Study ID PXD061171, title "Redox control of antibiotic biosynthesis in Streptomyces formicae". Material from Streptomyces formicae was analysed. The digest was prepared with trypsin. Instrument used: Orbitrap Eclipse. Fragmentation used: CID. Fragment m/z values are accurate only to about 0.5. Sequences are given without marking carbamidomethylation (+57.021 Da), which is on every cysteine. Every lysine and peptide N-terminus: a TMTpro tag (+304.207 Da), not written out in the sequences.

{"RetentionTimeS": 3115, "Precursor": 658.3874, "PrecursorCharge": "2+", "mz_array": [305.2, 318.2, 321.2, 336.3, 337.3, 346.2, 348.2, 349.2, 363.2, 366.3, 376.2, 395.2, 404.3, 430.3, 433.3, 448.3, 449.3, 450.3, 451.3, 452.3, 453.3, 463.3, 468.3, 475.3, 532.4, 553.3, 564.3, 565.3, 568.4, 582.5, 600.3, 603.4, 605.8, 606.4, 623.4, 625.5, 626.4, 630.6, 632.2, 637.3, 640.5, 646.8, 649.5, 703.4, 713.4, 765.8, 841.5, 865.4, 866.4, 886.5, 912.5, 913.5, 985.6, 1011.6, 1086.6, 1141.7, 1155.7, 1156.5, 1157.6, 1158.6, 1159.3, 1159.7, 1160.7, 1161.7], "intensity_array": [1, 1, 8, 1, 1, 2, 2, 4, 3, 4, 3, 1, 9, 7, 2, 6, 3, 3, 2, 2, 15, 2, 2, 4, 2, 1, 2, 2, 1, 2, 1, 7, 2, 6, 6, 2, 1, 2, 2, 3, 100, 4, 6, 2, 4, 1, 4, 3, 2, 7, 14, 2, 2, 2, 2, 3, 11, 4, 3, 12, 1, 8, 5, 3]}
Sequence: VAGAPGEVGVR 99%
Calculated mass: 1314.7580 Da
Error: +1.7 ppm
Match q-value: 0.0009
Taxon: Streptomyces formicae
Precursor neutral mass: 1314.760 Da
Residues whose order the peaks leave open: P5-E7, G9-V10
Peak annotations:
376.2 → a_1
404.3 → b_1
430.3 → y_4
475.3 → b_2
532.4 → b_3
603.4 → b_4
649.5 → precursor-H2O++
713.4 → y_7
841.5 → y_9
886.5 → b_7
912.5 → y_10
913.5 → y_10 13C
985.6 → b_8
1141.7 → b_10